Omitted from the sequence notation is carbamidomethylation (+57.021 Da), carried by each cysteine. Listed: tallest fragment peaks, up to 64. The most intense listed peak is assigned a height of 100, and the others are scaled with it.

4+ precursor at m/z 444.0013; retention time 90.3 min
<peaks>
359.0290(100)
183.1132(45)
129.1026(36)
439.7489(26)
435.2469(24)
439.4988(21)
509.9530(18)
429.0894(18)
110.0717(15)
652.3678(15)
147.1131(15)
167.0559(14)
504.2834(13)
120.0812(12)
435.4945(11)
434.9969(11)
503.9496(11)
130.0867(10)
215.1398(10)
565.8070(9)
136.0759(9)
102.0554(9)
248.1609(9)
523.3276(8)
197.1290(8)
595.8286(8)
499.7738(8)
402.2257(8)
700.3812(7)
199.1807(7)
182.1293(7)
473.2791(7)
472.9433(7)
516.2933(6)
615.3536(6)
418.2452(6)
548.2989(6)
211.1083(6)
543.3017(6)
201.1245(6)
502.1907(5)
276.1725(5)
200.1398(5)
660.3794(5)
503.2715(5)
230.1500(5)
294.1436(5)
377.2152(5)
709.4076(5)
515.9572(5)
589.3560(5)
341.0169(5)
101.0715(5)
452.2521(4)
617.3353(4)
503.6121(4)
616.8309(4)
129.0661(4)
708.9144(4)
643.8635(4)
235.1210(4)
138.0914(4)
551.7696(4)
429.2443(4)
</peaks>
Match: QVEILNRYPHFKTK, 99%
PTMs: none | Error: +1.6 ppm | Matched intensity: 45% | Neutral mass: 1771.976 Da | Stretches of unproven order: Q1-V2, N6-P9, F11-K12
Peak assignments:
  129.1026 y1-H2O
  439.7489 prec-NH3 4+
  435.2469 y10 3+
  439.4988 prec-H2O 4+
  110.0717 imm(H)
  652.3678 y10 2+
  147.1131 y1
  120.0812 imm(F)
  130.0867 y1-NH3
  136.0759 imm(Y)
  102.0554 imm(E)
  248.1609 y2
  523.3276 y4
  595.8286 y9 2+
  499.7738 b8-H2O 2+
  473.2791 y11 3+ 13C
  472.9433 y11 3+
  516.2933 y12 3+ 13C
  418.2452 b7-H2O 2+
  548.2989 b9-H2O 2+
  211.1083 b2-NH3
  200.1398 a2
  660.3794 y5
  230.1500 y2-H2O
  515.9572 y12 3+
  101.0715 a1
  452.2521 b4-H2O
  617.3353 b10-H2O 2+ 13C
  616.8309 b10-H2O 2+
  708.9144 y11 2+
  643.8635 y10-NH3 2+

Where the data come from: The biological source of the sample is Homo sapiens. Proteolysis was carried out with trypsin. Fragmentation technique: HCD.